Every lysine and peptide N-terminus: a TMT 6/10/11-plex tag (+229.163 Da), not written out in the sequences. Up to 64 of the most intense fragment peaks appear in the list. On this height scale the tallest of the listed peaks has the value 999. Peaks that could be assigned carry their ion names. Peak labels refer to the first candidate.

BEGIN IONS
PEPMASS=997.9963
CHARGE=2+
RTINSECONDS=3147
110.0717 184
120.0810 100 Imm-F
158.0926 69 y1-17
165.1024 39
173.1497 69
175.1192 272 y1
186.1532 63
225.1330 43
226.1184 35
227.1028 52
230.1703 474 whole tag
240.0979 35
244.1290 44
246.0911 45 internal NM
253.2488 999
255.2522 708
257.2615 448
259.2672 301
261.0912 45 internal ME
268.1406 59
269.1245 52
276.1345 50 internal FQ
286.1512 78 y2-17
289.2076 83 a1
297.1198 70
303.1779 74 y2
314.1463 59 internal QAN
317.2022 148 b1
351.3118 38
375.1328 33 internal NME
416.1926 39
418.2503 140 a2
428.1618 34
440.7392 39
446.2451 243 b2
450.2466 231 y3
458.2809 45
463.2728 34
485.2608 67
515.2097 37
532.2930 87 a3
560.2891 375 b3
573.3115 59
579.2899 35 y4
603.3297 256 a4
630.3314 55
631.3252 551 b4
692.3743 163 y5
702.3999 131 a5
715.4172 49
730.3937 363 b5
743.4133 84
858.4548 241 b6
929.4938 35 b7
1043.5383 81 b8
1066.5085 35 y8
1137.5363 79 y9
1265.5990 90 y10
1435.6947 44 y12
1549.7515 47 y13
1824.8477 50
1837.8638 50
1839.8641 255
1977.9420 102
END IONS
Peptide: SENAVQANMELEFQR
Probability correct: 99%
Formula: C81[13C]4H136N23[15N]O29S
Bond coverage: 13 of 14
Observed mass: 1993.978 Da

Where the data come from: Sample species: Lathyrus oleraceus subsp. oleraceus. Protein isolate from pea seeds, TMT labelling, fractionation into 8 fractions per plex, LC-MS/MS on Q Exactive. Conditions of this sample: material: seed protein isolate. The digestion used trypsin. MS/MS acquired on Q Exactive.